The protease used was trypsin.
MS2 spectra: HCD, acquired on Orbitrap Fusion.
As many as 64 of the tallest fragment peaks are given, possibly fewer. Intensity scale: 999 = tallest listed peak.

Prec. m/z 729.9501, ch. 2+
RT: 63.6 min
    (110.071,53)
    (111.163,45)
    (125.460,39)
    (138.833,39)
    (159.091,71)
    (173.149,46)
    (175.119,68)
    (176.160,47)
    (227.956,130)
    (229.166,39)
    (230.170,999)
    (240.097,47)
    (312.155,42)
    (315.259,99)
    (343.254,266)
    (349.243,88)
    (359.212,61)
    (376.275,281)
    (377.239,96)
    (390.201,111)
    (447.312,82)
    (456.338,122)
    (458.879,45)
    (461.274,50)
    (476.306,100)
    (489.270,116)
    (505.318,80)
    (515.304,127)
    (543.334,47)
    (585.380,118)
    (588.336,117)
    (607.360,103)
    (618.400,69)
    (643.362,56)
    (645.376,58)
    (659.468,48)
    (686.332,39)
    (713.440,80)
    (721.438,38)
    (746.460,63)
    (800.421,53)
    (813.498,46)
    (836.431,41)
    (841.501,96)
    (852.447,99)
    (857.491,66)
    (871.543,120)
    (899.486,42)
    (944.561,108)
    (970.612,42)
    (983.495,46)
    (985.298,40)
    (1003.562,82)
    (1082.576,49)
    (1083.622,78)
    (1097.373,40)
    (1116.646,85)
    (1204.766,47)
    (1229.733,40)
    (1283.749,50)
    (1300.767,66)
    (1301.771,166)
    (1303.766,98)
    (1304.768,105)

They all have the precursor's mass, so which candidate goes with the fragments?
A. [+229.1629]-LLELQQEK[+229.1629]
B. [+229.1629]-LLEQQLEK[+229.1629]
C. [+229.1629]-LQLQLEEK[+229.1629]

Option B: [+229.1629]-LLEQQLEK[+229.1629].

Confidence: 0.99
Peak assignments: {"tag ion": 230.170, "a1": 315.259, "b1": 343.254, "y1": 376.275, "b2": 456.338, "y2": 505.318, "b3": 585.380, "y3": 618.400, "b4": 713.440, "precursor-NH3++": 721.438, "y4": 746.460, "a5": 813.498, "b5": 841.501, "y5-NH3": 857.491, "y6": 1003.562, "b7": 1083.622, "y7": 1116.646}